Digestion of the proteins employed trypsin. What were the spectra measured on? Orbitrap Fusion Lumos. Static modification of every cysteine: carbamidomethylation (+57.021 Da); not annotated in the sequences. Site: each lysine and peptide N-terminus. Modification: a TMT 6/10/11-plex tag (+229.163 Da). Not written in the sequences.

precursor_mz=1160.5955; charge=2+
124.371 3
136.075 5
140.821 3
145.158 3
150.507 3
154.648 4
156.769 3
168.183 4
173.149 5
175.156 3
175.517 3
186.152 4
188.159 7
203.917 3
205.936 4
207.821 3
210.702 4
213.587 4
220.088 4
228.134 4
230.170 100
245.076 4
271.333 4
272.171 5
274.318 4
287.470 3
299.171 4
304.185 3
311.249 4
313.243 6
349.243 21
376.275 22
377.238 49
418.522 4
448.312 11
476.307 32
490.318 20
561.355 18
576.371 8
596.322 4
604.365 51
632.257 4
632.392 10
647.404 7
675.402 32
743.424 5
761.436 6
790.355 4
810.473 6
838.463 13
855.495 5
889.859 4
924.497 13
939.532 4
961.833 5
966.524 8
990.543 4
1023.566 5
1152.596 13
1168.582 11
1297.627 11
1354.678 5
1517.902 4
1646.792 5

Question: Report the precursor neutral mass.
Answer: 2319.176 Da [(m/z − 1.00728) × 2].

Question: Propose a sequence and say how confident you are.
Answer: FVQAYQSDEVYEAANK
Assignment confidence: 0.99

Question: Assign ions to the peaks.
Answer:
376.275 → y1
490.318 → y2
561.355 → y3
632.392 → y4
761.436 → y5
924.497 → y6
1023.566 → y7
1354.678 → y10
377.238 → b1
476.307 → b2
604.365 → b3
675.402 → b4
838.463 → b5
966.524 → b6
1168.582 → b8
1297.627 → b9
743.424 → y5-H2O
349.243 → a1
448.312 → a2
576.371 → a3
647.404 → a4
810.473 → a5
228.134 → VQ internal
245.076 → DE internal
299.171 → VQA internal
136.075 → imm. Y
230.170 → intact tag

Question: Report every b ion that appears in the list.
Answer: b1, b2, b3, b4, b5, b6, b8 and b9.

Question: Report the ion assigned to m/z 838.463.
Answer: m/z 838.463, ion b5, the first 5 residues (FVQAY), charge 1+.

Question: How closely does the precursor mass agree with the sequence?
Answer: Theoretical m/z = 1160.5967, thus error = -1.0 ppm.